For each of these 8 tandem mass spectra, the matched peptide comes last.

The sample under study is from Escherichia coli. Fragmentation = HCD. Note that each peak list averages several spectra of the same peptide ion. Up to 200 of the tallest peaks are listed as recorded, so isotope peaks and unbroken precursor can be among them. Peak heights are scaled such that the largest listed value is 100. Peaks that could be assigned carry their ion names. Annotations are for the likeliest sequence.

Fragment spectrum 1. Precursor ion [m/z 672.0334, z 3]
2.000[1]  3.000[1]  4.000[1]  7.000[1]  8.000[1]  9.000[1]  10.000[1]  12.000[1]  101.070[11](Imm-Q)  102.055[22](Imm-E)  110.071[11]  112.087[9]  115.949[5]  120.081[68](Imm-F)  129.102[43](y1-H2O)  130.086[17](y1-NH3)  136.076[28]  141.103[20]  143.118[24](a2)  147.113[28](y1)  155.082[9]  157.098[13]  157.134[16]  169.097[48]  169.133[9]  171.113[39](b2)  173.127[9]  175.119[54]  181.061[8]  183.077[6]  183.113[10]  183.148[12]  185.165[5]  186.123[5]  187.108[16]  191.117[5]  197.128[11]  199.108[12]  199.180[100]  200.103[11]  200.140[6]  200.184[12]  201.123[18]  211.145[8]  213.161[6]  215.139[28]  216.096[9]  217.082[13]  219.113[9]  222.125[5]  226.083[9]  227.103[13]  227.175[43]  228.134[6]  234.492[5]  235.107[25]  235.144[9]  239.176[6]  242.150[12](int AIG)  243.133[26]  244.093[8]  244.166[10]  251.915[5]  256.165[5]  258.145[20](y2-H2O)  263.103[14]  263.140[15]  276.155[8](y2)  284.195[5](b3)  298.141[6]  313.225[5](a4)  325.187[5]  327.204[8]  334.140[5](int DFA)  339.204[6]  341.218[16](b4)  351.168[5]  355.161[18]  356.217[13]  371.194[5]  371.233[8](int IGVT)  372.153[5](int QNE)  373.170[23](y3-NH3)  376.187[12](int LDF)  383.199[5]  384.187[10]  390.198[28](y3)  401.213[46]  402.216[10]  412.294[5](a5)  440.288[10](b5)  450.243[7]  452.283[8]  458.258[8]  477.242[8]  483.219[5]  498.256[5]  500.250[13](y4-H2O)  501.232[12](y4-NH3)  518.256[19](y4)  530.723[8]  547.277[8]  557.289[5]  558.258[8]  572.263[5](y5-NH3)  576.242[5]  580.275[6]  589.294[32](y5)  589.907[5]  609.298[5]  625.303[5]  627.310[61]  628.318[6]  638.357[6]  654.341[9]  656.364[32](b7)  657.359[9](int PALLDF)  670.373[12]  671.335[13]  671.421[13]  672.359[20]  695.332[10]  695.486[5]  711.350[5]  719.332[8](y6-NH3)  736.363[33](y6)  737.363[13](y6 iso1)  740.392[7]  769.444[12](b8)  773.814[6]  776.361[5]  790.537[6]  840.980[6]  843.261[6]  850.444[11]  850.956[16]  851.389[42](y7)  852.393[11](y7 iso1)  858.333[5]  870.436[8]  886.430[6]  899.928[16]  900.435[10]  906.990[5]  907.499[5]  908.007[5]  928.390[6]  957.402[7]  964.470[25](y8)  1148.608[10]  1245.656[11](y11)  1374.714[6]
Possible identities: {"VAIGVTDIPALLDFAQNEK": "99%"}
Modified residues: none | Order not shown by the fragments: V1-A2, T6-D7, P9-L11

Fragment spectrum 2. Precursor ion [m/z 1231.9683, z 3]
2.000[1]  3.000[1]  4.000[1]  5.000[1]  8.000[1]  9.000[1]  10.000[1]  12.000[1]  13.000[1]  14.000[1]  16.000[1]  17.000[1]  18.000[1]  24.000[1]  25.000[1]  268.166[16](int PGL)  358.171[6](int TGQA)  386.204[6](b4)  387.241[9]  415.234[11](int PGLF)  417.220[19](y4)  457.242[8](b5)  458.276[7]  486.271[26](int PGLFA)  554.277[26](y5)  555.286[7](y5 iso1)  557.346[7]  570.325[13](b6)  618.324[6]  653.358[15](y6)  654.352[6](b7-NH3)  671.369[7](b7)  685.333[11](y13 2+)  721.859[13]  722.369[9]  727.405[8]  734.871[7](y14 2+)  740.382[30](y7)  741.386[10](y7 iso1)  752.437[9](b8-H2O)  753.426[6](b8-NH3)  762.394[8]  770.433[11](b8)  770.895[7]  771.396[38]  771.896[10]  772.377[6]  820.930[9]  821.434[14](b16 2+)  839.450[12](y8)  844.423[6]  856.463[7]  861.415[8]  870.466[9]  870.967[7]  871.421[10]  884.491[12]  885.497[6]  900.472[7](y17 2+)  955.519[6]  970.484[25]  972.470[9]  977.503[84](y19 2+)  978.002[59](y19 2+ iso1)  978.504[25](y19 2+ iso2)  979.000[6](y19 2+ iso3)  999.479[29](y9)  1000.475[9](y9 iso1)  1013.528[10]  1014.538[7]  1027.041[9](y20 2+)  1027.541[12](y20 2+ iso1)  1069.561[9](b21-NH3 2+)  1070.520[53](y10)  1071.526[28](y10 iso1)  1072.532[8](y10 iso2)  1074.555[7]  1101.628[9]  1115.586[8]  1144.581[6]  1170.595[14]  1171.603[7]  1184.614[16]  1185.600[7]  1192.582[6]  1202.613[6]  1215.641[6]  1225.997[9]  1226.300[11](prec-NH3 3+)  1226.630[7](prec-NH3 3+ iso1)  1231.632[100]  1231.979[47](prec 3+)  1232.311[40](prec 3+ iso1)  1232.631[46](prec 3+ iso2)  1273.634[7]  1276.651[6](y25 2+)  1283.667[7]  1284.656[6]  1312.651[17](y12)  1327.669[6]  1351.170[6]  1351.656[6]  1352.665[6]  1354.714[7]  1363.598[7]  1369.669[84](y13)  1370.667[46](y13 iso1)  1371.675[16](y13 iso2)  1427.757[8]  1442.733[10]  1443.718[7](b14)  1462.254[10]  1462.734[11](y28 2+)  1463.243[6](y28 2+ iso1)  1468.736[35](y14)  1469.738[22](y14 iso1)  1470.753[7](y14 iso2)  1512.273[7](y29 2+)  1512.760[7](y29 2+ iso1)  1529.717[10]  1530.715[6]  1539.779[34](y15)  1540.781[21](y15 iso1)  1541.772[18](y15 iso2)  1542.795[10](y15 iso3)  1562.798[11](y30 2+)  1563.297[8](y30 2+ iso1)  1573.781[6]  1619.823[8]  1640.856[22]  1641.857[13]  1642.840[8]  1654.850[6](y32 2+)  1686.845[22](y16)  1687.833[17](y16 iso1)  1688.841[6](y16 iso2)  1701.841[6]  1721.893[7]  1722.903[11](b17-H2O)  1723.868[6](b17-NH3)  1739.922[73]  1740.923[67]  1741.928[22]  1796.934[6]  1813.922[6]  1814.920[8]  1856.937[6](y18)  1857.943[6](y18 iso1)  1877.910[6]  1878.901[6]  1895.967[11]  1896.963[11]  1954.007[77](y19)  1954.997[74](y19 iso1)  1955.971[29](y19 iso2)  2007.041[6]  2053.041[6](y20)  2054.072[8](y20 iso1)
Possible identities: {"VTGQALTVN(deam)EKGEDVVVPGLFAVGEIAC(cam)VSVHGANR": "99%"}
Modified residues: deamidation on N9 and carbamidomethylation on C28 | Order not shown by the fragments: V1-Q4, N9-K11, G12-D14, E25-I26, G33-R36

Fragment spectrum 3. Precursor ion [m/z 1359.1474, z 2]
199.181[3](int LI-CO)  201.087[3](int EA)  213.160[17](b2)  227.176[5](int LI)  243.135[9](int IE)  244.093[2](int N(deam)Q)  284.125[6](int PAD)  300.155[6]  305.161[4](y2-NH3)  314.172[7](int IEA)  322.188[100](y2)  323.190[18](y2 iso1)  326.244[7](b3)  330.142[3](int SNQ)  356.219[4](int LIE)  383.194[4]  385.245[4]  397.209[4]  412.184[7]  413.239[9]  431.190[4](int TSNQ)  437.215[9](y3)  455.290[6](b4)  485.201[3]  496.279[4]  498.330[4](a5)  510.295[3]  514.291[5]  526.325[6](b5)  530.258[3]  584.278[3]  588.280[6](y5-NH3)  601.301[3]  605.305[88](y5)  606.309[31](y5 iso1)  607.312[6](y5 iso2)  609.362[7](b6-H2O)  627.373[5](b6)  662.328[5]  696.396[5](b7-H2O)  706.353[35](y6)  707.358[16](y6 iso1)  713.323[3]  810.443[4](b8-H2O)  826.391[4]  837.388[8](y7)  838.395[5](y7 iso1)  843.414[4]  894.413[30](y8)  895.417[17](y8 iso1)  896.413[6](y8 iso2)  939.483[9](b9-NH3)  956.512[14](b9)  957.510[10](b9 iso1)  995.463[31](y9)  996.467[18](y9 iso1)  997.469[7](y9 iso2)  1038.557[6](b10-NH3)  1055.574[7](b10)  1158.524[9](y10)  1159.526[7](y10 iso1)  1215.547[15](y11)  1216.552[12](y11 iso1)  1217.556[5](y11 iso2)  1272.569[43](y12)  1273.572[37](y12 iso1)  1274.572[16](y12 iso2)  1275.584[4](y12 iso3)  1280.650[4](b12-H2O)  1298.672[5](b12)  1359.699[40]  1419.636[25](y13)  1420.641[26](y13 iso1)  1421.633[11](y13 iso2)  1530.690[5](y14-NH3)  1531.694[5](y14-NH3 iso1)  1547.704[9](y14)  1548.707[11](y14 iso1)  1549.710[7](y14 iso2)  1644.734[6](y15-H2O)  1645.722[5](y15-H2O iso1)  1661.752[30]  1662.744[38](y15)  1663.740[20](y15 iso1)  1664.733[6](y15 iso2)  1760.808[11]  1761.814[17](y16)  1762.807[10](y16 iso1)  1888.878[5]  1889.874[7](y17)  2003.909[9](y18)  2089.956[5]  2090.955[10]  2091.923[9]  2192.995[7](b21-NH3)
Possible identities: {"VLIEATSNQVN(deam)QFGGYTGMTPADFR": "99%"}
Modified residues: deamidation on N11 | Order not shown by the fragments: V1-L2, P21-A22, F24-R25

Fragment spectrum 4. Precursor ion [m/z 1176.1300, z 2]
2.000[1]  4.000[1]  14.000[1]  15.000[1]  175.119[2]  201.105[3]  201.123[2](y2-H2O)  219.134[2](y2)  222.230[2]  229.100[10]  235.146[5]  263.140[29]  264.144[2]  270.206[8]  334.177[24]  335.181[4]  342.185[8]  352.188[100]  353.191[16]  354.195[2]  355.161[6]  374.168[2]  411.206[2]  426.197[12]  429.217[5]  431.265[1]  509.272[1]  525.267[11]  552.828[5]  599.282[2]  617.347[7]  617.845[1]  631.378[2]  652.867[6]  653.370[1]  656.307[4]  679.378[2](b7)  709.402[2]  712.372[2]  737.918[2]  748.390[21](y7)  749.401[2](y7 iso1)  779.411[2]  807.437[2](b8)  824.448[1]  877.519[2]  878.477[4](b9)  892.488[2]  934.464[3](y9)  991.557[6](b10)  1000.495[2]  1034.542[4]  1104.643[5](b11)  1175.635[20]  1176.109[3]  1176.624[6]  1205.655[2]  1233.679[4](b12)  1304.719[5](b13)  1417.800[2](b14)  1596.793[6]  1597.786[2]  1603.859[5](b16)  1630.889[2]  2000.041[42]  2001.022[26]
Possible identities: {"VPSNPIAQALLEALGEPMLSTSL": "90%"}
Modified residues: none | Order not shown by the fragments: V1-A7, G15-E16, P17-T21, S22-L23

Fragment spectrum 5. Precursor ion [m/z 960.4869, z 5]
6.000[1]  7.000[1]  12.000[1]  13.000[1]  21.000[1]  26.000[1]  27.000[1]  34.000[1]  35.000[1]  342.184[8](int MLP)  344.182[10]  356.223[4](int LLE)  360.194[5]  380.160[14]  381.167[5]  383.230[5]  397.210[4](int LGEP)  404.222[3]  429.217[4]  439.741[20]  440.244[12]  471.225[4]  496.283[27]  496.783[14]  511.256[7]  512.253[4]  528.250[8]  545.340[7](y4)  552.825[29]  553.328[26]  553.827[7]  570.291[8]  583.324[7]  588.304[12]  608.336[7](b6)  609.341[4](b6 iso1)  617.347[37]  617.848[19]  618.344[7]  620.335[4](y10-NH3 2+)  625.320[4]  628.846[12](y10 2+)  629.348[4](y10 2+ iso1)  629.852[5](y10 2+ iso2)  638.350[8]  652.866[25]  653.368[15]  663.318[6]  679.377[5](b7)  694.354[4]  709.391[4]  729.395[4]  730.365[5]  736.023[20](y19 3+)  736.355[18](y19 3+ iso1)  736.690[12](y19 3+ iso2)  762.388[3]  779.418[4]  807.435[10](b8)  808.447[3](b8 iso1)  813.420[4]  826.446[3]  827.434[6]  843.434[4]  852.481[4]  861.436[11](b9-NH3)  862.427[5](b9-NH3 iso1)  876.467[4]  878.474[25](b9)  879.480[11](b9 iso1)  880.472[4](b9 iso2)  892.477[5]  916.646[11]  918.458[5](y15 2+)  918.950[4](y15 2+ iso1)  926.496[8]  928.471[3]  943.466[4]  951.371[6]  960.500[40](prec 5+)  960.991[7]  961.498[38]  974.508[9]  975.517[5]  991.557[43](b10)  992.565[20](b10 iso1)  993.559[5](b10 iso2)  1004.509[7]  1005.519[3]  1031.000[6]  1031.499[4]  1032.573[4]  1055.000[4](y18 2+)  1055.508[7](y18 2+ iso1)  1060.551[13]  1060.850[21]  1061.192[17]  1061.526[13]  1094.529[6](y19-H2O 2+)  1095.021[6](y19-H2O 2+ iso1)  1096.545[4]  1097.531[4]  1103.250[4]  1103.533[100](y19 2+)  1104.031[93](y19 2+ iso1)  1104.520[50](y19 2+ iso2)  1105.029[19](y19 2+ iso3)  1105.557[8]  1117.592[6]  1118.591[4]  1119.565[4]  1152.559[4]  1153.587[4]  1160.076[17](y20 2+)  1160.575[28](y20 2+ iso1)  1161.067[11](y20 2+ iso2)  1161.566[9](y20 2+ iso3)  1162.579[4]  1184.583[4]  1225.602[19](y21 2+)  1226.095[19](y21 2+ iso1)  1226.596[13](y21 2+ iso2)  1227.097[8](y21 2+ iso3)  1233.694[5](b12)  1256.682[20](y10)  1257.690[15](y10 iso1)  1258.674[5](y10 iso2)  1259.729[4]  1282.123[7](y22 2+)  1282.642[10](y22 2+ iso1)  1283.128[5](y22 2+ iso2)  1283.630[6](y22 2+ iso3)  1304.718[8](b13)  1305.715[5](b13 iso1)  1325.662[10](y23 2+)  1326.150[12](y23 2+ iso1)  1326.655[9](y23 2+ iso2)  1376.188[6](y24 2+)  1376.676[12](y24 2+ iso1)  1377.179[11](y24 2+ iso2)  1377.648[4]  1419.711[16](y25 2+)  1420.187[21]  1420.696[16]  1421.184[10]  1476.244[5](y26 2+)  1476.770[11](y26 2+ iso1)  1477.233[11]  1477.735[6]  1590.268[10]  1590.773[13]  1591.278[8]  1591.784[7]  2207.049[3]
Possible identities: {"VPSNPIAQALLEALGEPM(ox)LSTSLMLPGSEFTESDPEEIKDRLEK": "85%"}
Modified residues: oxidation on M18 | Order not shown by the fragments: V1-I6, L11-E12, L14-M18, G27-E29, F30-D34, P35-D40, R41-K44

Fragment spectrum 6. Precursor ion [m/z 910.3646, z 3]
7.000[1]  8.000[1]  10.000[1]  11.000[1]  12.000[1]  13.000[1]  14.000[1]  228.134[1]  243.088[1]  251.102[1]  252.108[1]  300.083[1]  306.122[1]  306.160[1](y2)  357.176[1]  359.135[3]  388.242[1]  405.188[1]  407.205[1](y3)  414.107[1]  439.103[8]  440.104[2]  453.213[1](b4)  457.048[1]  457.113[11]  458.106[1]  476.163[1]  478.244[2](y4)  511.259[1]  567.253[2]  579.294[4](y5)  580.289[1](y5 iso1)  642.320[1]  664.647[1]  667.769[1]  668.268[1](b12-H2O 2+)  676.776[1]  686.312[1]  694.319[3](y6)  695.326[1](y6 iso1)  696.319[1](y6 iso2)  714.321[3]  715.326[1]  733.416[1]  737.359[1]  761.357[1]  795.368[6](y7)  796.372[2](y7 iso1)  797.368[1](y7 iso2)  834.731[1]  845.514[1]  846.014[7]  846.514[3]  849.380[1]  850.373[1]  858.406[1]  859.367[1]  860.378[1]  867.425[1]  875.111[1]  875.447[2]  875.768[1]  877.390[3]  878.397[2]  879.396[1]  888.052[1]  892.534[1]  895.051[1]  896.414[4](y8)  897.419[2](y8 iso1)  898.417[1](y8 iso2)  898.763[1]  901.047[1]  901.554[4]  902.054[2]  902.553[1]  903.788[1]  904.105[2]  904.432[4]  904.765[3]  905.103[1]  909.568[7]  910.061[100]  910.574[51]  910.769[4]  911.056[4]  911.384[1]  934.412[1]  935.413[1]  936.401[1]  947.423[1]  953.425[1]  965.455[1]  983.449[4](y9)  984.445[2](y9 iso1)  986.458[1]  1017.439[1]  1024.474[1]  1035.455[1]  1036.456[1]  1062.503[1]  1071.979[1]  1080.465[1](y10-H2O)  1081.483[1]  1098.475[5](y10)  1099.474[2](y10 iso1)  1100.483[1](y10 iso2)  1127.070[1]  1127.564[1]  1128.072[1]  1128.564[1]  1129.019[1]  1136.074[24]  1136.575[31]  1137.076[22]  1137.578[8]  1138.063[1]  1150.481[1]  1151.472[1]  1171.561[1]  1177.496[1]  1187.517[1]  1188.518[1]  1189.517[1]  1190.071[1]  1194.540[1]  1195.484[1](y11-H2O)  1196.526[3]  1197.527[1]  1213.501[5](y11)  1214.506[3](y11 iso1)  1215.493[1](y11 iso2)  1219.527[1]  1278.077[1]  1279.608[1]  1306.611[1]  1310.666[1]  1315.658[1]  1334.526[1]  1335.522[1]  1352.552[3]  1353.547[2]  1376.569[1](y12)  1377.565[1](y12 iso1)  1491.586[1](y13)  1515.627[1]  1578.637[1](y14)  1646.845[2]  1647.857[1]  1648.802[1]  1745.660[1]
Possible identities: {"VDTHN(deam)FYGTDSDYDDSTTDTATMR": "99%"}
Modified residues: deamidation on N5 | Order not shown by the fragments: V1-H4, N5-D10, M23-R24

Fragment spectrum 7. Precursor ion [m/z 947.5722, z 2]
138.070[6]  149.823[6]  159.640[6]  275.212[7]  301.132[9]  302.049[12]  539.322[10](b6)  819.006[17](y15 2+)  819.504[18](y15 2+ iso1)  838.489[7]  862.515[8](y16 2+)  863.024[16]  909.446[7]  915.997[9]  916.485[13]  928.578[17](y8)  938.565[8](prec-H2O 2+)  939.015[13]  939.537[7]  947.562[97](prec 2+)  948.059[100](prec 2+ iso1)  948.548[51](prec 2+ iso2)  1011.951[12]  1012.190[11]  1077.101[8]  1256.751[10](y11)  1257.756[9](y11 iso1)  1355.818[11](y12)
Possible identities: {"VASPAIVEAKPVKTIKDK": "90%"}
Modified residues: none | Order not shown by the fragments: V1-A2, P4-I6, E8-K10, P11-K18

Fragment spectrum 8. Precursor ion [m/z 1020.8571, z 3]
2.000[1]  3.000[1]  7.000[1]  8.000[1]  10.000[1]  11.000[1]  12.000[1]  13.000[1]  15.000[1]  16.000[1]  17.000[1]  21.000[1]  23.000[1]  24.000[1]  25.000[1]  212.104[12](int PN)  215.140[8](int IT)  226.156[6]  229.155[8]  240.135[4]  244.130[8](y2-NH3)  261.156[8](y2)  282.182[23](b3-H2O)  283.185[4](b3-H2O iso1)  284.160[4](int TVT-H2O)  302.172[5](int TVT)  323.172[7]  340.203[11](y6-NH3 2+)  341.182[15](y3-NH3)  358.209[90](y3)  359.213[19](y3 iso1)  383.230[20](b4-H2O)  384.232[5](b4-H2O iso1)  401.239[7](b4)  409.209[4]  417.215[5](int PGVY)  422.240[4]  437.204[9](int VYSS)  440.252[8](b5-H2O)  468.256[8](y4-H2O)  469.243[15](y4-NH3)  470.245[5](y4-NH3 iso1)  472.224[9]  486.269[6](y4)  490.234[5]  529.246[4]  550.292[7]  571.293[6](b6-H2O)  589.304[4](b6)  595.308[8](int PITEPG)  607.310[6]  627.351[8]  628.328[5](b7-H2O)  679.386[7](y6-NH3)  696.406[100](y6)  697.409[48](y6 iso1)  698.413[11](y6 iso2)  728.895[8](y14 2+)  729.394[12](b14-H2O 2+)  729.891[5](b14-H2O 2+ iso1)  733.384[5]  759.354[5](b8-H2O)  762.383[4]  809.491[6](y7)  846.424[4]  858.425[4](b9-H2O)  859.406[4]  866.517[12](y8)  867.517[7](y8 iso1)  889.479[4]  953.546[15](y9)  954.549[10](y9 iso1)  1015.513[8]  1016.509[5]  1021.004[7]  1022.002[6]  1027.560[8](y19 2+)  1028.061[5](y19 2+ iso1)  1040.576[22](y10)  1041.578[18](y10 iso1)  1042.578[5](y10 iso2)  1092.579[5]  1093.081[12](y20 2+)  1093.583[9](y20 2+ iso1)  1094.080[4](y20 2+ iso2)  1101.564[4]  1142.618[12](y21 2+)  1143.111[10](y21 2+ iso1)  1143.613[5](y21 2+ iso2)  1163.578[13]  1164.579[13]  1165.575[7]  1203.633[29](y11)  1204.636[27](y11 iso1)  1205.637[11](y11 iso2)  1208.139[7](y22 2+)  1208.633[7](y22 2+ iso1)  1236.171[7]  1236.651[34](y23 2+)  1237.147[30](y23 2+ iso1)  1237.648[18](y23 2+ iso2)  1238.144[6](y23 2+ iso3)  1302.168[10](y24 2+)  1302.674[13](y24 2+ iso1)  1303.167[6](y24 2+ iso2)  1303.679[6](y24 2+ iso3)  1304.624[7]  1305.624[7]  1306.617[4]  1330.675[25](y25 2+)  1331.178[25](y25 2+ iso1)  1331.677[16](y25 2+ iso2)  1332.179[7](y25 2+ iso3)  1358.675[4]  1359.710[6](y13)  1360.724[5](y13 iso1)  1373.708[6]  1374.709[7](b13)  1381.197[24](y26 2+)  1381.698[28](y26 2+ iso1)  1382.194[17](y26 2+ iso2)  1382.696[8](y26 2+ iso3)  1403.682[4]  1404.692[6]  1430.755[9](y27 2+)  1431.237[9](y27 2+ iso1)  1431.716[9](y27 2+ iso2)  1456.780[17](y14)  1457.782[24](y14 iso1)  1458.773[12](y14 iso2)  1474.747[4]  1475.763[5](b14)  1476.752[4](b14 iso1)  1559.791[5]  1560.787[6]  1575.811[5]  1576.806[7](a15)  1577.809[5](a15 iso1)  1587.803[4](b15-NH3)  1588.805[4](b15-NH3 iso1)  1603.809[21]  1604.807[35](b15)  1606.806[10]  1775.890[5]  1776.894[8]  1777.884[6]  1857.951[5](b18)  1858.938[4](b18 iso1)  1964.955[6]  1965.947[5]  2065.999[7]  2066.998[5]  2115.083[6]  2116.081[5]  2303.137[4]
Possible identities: {"VTVTGMGMVMR(cit)PITEPGVYSSGIPLQPNK": "99%"}
Modified residues: citrullination on R11 | Order not shown by the fragments: V1-T2, R11-I13, G17-V18, P24-L25, N28-K29